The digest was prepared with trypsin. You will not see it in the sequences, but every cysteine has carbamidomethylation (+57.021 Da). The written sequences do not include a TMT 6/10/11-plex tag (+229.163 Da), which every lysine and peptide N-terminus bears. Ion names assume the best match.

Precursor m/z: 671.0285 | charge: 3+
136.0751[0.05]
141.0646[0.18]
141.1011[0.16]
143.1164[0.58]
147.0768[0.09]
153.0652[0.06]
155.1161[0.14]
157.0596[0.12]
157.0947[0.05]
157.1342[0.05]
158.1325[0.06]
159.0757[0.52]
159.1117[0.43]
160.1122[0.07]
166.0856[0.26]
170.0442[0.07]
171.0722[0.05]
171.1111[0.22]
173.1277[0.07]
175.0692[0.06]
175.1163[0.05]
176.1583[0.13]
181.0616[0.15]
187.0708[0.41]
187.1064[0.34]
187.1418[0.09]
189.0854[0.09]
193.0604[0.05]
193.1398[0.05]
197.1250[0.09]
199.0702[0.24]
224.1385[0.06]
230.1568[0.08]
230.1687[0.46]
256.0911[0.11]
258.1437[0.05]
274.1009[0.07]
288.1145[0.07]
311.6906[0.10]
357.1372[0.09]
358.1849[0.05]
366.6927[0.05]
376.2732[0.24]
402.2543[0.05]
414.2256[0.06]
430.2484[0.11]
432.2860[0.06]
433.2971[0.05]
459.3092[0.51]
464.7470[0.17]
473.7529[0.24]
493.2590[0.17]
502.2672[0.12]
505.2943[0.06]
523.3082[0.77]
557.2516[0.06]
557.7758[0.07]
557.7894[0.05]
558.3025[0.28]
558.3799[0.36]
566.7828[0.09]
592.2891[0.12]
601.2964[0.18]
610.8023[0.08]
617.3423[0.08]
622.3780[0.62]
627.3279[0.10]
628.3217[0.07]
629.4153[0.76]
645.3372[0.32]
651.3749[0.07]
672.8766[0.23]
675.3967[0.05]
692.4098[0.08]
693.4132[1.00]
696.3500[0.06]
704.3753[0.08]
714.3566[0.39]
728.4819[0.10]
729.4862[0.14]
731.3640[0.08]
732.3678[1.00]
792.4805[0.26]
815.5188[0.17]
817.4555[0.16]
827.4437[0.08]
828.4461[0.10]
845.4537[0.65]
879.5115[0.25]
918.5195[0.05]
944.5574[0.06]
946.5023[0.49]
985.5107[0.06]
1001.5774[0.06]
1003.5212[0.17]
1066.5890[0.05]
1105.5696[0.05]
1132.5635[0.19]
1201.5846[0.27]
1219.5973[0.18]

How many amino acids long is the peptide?
15 residues long.

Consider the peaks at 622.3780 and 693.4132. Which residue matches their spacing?
A gap of 71.0352 fits alanine (A), residue mass 71.0371.

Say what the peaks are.
376.2732 y1 +K; 523.3082 y2 +M(ox); 622.3780 y3 +V; 311.6906 y3 2+; 693.4132 y4 +A; 792.4805 y5 +V; 879.5115 y6 +S; 430.2484 b2 +AE; 558.3025 b3 +Q; 645.3372 b4 +S; 732.3678 b5 +S; 845.4537 b6 +L; 946.5023 b7 +T; 1003.5212 b8 +G; 1132.5635 b9 +E; 1219.5973 b10 +S; 459.3092 y2-CH4SO; 505.2943 y2-H2O; 558.3799 y3-CH4SO; 629.4153 y4-CH4SO; 728.4819 y5-CH4SO; 815.5188 y6-CH4SO; 944.5574 y7-CH4SO; 1001.5774 y8-CH4SO; 627.3279 b4-H2O; 714.3566 b5-H2O; 827.4437 b6-H2O; 985.5107 b8-H2O; 1201.5846 b10-H2O; 402.2543 a2; 617.3423 a4; 704.3753 a5; 817.4555 a6; 141.0646 internal TG-H2O; 143.1164 internal VA-CO; 147.0768 internal SS-CO; 157.0596 internal SS-H2O; 159.0757 internal TG; 159.1117 internal SV-CO; 171.1111 internal VA; 175.0692 internal SS; 187.0708 internal GE; 187.1064 internal SV; 256.0911 internal GES-H2O; 258.1437 internal SVA; 274.1009 internal GES; 230.1687 intact tag

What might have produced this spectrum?
AEQSSLTGESVAVM(ox)K
Probability correct: 99%